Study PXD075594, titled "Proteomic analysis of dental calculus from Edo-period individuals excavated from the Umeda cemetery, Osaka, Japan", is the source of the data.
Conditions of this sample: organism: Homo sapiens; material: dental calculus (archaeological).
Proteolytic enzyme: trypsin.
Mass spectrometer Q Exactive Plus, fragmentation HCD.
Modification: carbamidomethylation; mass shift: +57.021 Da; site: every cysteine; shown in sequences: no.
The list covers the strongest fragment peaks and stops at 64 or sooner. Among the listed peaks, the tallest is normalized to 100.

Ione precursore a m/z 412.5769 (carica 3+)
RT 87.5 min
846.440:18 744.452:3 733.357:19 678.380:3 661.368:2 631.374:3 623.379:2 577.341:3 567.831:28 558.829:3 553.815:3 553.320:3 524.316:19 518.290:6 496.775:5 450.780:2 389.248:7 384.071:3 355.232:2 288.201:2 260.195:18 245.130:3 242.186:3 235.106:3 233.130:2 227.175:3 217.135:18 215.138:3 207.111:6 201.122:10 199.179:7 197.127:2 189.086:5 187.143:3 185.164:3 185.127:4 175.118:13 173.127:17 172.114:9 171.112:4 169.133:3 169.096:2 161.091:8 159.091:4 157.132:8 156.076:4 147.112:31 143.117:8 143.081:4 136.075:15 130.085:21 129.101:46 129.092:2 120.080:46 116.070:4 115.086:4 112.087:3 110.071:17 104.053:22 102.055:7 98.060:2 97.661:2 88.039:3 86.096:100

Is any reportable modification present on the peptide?
Yes. What should be reported: deamidation on Q7.

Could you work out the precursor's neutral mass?
Take the m/z, subtract 1.00728, multiply what remains by 3, and you get 1234.709 Da.

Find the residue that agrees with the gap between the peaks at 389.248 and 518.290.
The gap amounts to 129.042; the matching residue is glutamine (Q) with deamidation at residue mass 129.043.

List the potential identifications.
TSFRLLQ[Deamidated]TLR [99%]

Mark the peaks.
86.10 -> imm L/I, 120.08 -> imm F, 567.83 -> y9++, 524.32 -> y8++, 175.12 -> y1, 161.09 -> a2, 389.25 -> y3, 518.29 -> y4, 189.09 -> b2, 744.45 -> y6, 558.83 -> y9-H2O++, 112.09 -> imm R-NH3, 631.37 -> y5, 288.20 -> y2, 450.78 -> y7++

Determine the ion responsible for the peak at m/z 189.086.
m/z 189.086: b2, the first 2 residues (TS), charge 1+.